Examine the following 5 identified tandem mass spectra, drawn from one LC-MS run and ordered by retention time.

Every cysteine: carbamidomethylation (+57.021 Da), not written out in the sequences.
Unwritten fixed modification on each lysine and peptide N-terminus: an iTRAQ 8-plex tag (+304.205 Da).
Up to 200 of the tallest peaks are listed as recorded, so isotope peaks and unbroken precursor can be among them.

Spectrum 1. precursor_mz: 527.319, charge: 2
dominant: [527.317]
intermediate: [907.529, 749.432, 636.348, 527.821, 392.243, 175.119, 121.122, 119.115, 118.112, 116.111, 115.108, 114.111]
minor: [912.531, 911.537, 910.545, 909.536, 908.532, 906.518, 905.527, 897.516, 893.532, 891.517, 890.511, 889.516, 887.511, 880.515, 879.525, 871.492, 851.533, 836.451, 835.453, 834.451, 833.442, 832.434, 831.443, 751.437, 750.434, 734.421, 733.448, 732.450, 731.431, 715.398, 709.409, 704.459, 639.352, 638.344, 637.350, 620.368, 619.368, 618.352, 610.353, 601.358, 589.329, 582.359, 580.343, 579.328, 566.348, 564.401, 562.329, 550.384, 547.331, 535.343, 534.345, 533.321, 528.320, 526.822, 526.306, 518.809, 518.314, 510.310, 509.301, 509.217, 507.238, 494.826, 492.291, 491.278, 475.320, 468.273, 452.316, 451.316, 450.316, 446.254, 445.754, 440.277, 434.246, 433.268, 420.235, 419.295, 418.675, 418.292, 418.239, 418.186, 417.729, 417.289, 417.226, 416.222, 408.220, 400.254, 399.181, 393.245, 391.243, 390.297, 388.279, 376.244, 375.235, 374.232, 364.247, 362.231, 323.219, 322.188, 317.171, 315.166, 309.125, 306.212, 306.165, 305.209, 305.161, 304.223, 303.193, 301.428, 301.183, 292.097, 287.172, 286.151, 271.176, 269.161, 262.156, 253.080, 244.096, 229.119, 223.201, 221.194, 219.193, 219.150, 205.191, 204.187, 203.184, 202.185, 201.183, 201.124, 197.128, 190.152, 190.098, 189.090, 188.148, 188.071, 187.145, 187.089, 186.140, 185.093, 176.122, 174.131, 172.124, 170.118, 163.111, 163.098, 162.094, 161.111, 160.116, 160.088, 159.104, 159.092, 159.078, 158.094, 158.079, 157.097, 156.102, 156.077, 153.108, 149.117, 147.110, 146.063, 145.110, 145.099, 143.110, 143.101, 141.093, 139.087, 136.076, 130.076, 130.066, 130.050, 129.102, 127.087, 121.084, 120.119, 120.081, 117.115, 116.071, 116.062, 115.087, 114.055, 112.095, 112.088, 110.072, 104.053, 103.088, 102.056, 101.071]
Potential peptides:
* LGSGIFR (0.98)
Monoisotopic mass: 1052.6285 Da; Observed mass: 1052.623 Da
Annotated peaks: y(1)+ = 175.119, y(2)+ = 322.188, y(4)+ = 492.291, y(5)+ = 579.328, y(6)+ = 636.348, b(1)+ = 418.292, b(2)+ = 475.320, b(4)+ = 619.368, b(5)+ = 732.450, b(6)+ = 879.525, y(1)-NH3+ = 158.094, y(2)-NH3+ = 305.161, y(3)-NH3+ = 418.239, b(4)-H2O+ = 601.358, a(1)+ = 390.297, a(5)+ = 704.459, a(6)+ = 851.533, precursor-H2O++ = 518.314, precursor-NH3++ = 518.809, GSGI internal = 315.166, imm(R-NH3) = 112.088, tag reporter = 114.111, tag reporter = 115.108, tag reporter = 116.111, tag reporter = 117.115, tag reporter = 118.112, tag reporter = 119.115, tag reporter = 120.119, tag reporter = 121.122, y(1)+ 13C = 176.122, y(2)-NH3+ 13C = 306.165, b(1)+ 13C = 419.295, b(4)+ 13C = 620.368, y(6)+ 13C = 637.350, b(5)+ 13C = 733.448

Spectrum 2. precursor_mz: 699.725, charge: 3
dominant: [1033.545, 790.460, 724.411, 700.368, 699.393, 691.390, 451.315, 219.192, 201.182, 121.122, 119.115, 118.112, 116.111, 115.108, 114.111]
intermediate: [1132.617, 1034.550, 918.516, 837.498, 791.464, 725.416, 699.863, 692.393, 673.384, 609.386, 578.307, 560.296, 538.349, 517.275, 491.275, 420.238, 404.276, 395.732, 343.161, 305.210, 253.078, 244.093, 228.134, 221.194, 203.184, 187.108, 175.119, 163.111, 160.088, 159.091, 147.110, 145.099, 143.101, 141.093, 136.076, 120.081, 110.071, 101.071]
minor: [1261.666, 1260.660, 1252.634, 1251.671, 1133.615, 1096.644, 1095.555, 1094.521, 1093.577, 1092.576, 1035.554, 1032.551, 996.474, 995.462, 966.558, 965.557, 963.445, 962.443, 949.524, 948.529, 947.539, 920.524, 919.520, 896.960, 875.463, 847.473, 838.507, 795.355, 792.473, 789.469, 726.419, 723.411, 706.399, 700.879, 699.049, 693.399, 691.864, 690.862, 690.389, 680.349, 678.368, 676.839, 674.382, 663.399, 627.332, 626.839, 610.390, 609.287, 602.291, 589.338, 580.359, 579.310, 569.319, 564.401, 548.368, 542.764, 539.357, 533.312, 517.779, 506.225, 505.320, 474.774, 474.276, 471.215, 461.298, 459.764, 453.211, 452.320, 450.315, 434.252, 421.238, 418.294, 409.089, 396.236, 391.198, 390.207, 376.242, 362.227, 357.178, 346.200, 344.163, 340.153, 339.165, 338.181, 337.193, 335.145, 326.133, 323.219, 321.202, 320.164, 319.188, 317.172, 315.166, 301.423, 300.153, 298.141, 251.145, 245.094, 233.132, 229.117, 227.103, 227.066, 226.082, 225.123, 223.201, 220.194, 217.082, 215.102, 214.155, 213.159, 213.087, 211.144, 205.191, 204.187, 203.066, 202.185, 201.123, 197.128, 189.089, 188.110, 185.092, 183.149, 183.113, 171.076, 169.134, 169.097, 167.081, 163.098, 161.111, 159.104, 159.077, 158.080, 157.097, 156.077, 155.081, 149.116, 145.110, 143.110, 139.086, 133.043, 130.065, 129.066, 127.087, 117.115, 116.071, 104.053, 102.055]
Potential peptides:
* DASIVQDVQIDASK (0.99)
Monoisotopic mass: 2096.1575 Da; Observed mass: 2096.153 Da
Annotated peaks: y(1)+ = 451.315, y(2)+ = 538.349, y(3)+ = 609.386, y(4)+ = 724.411, y(5)+ = 837.498, y(6)+ = 965.557, b(1)+ = 420.238, b(2)+ = 491.275, b(3)+ = 578.307, b(4)+ = 691.390, b(5)+ = 790.460, b(6)+ = 918.516, b(7)+ = 1033.545, b(8)+ = 1132.617, b(9)+ = 1260.660, y(4)-H2O+ = 706.399, y(6)-H2O+ = 947.539, y(6)-NH3+ = 948.529, y(6)-H2O++ = 474.276, b(3)-H2O+ = 560.296, b(4)-H2O+ = 673.384, a(4)+ = 663.399, IDA internal = 300.153, VQD internal = 343.161, QID internal = 357.178, imm(Q) = 101.071, whole tag = 305.210, tag reporter = 114.111, tag reporter = 115.108, tag reporter = 116.111, tag reporter = 117.115, tag reporter = 118.112, tag reporter = 119.115, tag reporter = 121.122, VQD internal 13C = 344.163, b(1)+ 13C = 421.238, y(1)+ 13C = 452.320, y(6)-H2O++ 13C = 474.774, y(2)+ 13C = 539.357, b(3)+ 13C = 579.310, y(3)+ 13C = 610.390, b(4)-H2O+ 13C = 674.382, b(4)+ 13C = 692.393, b(4)+ 13C2 = 693.399, y(4)+ 13C = 725.416, y(4)+ 13C2 = 726.419, b(5)+ 13C = 791.464, b(5)+ 13C2 = 792.473, y(5)+ 13C = 838.507, b(6)+ 13C = 919.520, b(6)+ 13C2 = 920.524, y(6)-NH3+ 13C = 949.524, y(6)+ 13C = 966.558, b(7)+ 13C = 1034.550, b(7)+ 13C2 = 1035.554, b(8)+ 13C = 1133.615, b(9)+ 13C = 1261.666

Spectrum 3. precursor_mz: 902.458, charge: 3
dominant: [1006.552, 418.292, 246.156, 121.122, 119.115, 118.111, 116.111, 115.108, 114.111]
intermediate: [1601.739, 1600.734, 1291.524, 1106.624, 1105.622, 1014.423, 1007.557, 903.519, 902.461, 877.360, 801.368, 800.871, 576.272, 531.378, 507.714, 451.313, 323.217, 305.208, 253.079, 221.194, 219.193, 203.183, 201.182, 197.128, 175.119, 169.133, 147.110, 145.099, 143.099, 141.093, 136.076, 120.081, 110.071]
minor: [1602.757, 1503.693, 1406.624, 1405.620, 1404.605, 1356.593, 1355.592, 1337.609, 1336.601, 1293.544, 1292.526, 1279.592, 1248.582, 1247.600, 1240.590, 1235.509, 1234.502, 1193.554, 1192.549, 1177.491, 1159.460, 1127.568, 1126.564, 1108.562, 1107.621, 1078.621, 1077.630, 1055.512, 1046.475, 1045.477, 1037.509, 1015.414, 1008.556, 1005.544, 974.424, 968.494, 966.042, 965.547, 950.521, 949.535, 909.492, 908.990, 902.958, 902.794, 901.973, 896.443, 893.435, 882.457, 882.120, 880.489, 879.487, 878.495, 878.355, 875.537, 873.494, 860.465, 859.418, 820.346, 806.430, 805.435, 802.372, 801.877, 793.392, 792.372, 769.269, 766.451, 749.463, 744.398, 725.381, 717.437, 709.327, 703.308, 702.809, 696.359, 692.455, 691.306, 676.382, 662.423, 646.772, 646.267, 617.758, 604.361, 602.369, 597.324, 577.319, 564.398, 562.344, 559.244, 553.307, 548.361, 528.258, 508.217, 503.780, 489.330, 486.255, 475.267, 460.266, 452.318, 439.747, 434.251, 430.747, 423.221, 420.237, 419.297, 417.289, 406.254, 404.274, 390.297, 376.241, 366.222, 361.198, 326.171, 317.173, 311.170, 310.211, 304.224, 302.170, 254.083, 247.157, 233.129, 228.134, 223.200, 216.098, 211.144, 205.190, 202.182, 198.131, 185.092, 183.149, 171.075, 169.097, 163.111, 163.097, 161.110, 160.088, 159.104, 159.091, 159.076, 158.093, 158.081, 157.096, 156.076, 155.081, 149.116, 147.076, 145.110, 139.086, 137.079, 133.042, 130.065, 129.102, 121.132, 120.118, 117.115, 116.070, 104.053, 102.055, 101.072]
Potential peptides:
* IIMSEAGVPVIGGYHGEDQSDAR (0.99)
Monoisotopic mass: 2704.3433 Da; Observed mass: 2704.352 Da
Annotated peaks: y(1)+ = 175.119, y(2)+ = 246.156, y(5)+ = 576.272, y(6)+ = 691.306, y(7)+ = 820.346, y(8)+ = 877.360, y(9)+ = 1014.423, y(9)++ = 507.714, y(10)+ = 1177.491, y(11)+ = 1234.502, y(11)++ = 617.758, y(12)+ = 1291.524, y(12)++ = 646.267, y(13)+ = 1404.605, y(13)++ = 702.809, y(14)+ = 1503.693, y(15)+ = 1600.734, y(15)++ = 800.871, b(1)+ = 418.292, b(2)+ = 531.378, b(3)+ = 662.423, b(4)+ = 749.463, b(5)+ = 878.495, b(6)+ = 949.535, b(7)+ = 1006.552, b(8)+ = 1105.622, y(1)-NH3+ = 158.093, y(4)-NH3++ = 216.098, y(5)-NH3+ = 559.244, y(10)-H2O+ = 1159.460, a(1)+ = 390.297, a(8)+ = 1077.630, precursor-H2O+++ = 896.443, GV-CO internal = 129.102, GV internal = 157.096, VP-CO internal = 169.133, VP internal = 197.128, AGV internal = 228.134, PVI internal = 310.211, imm(Q) = 101.072, imm(E) = 102.055, imm(M) = 104.053, imm(H) = 110.071, imm(Y) = 136.076, tag reporter = 114.111, tag reporter = 115.108, tag reporter = 116.111, tag reporter = 117.115, tag reporter = 118.111, tag reporter = 119.115, tag reporter = 120.118, tag reporter = 121.122, imm(Y) 13C = 137.079, VP internal 13C = 198.131, y(2)+ 13C = 247.157, b(1)+ 13C = 419.297, y(9)++ 13C = 508.217, y(12)++ 13C = 646.772, y(13)++ 13C = 703.308, y(15)++ 13C = 801.368, y(15)++ 13C2 = 801.877, y(15)++ 13C3 = 802.372, b(7)+ 13C = 1007.557, b(7)+ 13C2 = 1008.556, b(8)+ 13C = 1106.624, b(8)+ 13C2 = 1107.621, y(11)+ 13C = 1235.509, y(12)+ 13C = 1292.526, y(13)+ 13C = 1405.620, y(13)+ 13C2 = 1406.624, y(15)+ 13C = 1601.739

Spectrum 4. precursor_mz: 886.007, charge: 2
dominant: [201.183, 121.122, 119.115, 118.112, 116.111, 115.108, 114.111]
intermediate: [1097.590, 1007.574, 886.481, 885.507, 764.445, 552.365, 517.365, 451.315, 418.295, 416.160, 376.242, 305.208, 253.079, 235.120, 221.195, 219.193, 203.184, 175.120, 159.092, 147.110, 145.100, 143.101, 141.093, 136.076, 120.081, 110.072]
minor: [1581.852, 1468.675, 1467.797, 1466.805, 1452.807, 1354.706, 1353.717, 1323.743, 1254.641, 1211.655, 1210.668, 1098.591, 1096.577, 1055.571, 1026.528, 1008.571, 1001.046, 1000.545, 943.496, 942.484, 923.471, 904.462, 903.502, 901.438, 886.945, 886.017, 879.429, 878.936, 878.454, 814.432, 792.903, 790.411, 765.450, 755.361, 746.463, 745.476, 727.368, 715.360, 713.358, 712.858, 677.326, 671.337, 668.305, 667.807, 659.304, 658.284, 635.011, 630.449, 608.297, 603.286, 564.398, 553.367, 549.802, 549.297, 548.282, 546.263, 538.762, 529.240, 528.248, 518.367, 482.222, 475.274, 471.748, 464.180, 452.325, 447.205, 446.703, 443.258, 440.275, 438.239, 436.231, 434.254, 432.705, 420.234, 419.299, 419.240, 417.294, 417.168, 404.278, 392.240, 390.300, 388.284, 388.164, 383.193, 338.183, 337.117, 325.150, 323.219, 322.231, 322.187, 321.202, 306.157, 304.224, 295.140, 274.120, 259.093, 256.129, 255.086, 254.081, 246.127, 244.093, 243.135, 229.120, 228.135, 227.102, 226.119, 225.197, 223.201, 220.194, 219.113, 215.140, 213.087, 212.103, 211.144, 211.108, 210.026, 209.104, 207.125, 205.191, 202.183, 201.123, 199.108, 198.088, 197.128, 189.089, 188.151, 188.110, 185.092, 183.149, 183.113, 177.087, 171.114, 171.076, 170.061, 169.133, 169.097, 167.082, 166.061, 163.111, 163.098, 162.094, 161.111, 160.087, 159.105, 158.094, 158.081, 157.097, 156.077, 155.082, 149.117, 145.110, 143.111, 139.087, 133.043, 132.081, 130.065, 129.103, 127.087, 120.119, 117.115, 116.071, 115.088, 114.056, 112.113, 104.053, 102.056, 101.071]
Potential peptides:
* LVLDFDPDTK (0.99)
Monoisotopic mass: 1770.0025 Da; Observed mass: 1769.999 Da
Annotated peaks: y(1)+ = 451.315, y(2)+ = 552.365, y(4)+ = 764.445, y(8)+ = 1254.641, y(9)+ = 1353.717, b(1)+ = 418.295, b(2)+ = 517.365, b(3)+ = 630.449, b(4)+ = 745.476, b(6)+ = 1007.574, a(1)+ = 390.300, tag reporter = 114.111, tag reporter = 115.108, tag reporter = 116.111, tag reporter = 117.115, tag reporter = 118.112, tag reporter = 119.115, tag reporter = 120.119, tag reporter = 121.122, b(1)+ 13C = 419.299, b(2)+ 13C = 518.367, y(2)+ 13C = 553.367, y(4)+ 13C = 765.450, b(6)+ 13C = 1008.571

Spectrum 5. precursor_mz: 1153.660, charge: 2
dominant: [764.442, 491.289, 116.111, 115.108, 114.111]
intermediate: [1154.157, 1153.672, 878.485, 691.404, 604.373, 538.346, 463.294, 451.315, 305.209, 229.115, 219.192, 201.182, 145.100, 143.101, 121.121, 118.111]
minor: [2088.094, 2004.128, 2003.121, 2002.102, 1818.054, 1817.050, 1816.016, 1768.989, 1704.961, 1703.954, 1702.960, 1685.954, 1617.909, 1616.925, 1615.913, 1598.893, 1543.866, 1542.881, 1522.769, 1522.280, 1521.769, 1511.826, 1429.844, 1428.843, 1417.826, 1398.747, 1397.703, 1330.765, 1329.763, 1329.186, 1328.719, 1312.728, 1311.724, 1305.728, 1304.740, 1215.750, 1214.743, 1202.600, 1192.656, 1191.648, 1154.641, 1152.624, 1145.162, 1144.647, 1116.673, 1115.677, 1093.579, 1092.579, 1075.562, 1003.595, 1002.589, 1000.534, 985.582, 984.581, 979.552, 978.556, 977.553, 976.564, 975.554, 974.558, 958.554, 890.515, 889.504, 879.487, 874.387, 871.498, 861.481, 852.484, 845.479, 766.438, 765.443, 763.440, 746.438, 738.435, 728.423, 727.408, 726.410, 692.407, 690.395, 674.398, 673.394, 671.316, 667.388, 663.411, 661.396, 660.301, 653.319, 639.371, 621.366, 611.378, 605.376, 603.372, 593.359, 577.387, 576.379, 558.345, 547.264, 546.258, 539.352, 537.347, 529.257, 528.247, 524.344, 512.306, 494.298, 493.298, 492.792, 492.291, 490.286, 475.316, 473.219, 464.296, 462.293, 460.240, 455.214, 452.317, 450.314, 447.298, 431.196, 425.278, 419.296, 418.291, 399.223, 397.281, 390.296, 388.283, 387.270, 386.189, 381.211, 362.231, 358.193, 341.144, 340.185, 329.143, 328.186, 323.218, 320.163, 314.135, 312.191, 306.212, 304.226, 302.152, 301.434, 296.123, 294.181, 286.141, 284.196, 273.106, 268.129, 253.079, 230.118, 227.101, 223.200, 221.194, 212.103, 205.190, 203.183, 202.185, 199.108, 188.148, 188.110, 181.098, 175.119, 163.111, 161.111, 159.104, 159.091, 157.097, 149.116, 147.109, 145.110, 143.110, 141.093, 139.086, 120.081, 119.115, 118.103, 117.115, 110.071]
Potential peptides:
* WISPTILVDVNPESK (0.99)
Monoisotopic mass: 2305.3143 Da; Observed mass: 2305.305 Da
Annotated peaks: y(1)+ = 451.315, y(2)+ = 538.346, y(3)+ = 667.388, y(4)+ = 764.442, y(5)+ = 878.485, y(6)+ = 977.553, y(7)+ = 1092.579, y(8)+ = 1191.648, y(9)+ = 1304.740, y(10)+ = 1417.826, y(12)+ = 1615.913, y(13)+ = 1702.960, y(14)+ = 1816.016, b(1)+ = 491.289, b(2)+ = 604.373, b(3)+ = 691.404, b(5)+ = 889.504, b(6)+ = 1002.589, b(7)+ = 1115.677, b(8)+ = 1214.743, b(9)+ = 1329.763, b(10)+ = 1428.843, b(11)+ = 1542.881, b(13)+ = 1768.989, y(4)-H2O+ = 746.438, y(7)-NH3+ = 1075.562, y(12)-NH3+ = 1598.893, b(3)-H2O+ = 673.394, b(5)-H2O+ = 871.498, b(6)-H2O+ = 984.581, a(1)+ = 463.294, a(2)+ = 576.379, a(3)+ = 663.411, precursor-H2O++ = 1144.647, PT-H2O internal = 181.098, PT internal = 199.108, NP internal = 212.103, PE internal = 227.101, SPT-H2O internal = 268.129, SPT internal = 286.141, PTI-H2O internal = 294.181, PES-H2O internal = 296.123, PTI internal = 312.191, PES internal = 314.135, LVD internal = 328.186, DVN internal = 329.143, NPE internal = 341.144, ISPT internal = 399.223, PTILV internal = 524.344, PTILVD internal = 639.371, imm(W) = 159.091, whole tag = 305.209, tag reporter = 114.111, tag reporter = 115.108, tag reporter = 116.111, tag reporter = 117.115, tag reporter = 118.103, tag reporter = 118.111, tag reporter = 119.115, tag reporter = 121.121, whole tag 13C = 306.212, y(1)+ 13C = 452.317, a(1)+ 13C = 464.296, b(1)+ 13C = 492.291, b(1)+ 13C2 = 493.298, y(2)+ 13C = 539.352, a(2)+ 13C = 577.387, b(2)+ 13C = 605.376, b(3)-H2O+ 13C = 674.398, b(3)+ 13C = 692.407, y(4)+ 13C = 765.443, y(5)+ 13C = 879.487, b(5)+ 13C = 890.515, y(6)+ 13C = 978.556, y(6)+ 13C2 = 979.552, b(6)-H2O+ 13C = 985.582, b(6)+ 13C = 1003.595, y(7)+ 13C = 1093.579, b(7)+ 13C = 1116.673, y(8)+ 13C = 1192.656, b(8)+ 13C = 1215.750, b(9)+ 13C = 1330.765, b(10)+ 13C = 1429.844, y(12)+ 13C = 1616.925, y(13)+ 13C = 1703.954, y(13)+ 13C2 = 1704.961

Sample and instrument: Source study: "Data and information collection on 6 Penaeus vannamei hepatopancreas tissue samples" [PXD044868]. Species: Penaeus vannamei. The sample: material: hepatopancreas; treatment: white spot syndrome virus infection; time: 12 h post infection. The digesting enzyme was trypsin. Instrument used: Q Exactive HF.